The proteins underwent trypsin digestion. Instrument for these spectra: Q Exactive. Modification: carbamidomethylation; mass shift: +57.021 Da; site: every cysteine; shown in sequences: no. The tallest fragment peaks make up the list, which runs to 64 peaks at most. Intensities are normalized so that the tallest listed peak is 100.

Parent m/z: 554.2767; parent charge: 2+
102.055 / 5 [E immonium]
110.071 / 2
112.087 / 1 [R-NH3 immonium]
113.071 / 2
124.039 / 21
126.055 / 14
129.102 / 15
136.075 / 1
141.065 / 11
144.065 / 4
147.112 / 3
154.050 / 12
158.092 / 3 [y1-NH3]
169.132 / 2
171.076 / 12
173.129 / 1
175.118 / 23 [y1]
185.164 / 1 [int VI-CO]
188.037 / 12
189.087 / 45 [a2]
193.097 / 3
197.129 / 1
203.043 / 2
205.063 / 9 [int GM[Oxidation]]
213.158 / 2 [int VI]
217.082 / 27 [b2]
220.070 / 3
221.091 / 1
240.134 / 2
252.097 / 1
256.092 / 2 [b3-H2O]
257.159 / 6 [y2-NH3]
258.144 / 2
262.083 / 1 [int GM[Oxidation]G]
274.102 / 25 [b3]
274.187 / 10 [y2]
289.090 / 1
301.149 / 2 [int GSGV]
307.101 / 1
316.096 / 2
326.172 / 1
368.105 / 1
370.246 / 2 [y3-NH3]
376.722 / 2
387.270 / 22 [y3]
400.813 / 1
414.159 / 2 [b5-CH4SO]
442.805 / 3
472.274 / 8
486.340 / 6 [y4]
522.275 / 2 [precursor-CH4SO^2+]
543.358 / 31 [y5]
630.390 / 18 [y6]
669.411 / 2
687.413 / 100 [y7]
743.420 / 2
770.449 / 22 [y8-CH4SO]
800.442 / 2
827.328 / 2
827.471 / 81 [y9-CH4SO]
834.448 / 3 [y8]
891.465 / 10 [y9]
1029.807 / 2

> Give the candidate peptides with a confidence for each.
SEGM[Oxidation]GSGVIVR (99%)

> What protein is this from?
Peptidase Do (HMPREF9195_00535, A0AA87NSB3, Treponema medium), residues 122 to 132.

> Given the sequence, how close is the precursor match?
Referenced to the computed m/z of 554.2768, the error is -0.1 ppm.

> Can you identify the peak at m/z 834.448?
At m/z 834.448 the ion is y8, which denotes the last 8 residues (MGSGVIVR), charge 1+.

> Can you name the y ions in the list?
y1, y2, y3, y4, y5, y6, y7, y8 and y9.